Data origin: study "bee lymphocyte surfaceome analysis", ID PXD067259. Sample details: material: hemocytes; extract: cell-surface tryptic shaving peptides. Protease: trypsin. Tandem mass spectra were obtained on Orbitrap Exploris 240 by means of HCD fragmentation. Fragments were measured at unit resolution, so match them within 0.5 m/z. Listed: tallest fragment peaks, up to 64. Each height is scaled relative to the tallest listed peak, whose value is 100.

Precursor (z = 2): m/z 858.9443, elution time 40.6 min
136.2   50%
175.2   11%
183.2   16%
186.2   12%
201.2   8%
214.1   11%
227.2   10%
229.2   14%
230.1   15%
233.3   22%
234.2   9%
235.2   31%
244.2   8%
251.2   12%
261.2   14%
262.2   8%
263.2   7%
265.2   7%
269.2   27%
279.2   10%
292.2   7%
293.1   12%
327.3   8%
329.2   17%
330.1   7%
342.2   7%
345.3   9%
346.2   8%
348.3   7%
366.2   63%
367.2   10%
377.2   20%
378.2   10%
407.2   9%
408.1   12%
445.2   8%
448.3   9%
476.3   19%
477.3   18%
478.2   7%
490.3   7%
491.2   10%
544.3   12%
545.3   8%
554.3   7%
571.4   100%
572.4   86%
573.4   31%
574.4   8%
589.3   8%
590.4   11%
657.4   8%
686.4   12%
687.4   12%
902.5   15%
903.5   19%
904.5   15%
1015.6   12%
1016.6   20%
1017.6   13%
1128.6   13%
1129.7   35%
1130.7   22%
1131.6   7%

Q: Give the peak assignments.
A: 175.2 = y1 +R; 345.3 = y3 +VA; 571.4 = y5 +PE; 686.4 = y6 +D; 902.5 = y8 +TD; 1015.6 = y9 +I; 1128.6 = y10 +L; 261.2 = b2 +IF; 490.3 = b4 +DN; 589.3 = b5 +V; 229.2 = y2-NH3; 327.3 = y3-H2O; 554.3 = y5-NH3; 244.2 = b2-NH3; 233.3 = a2; 348.3 = a3

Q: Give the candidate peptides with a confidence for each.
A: IFDNVLITDDPEVAR (prob. 99%)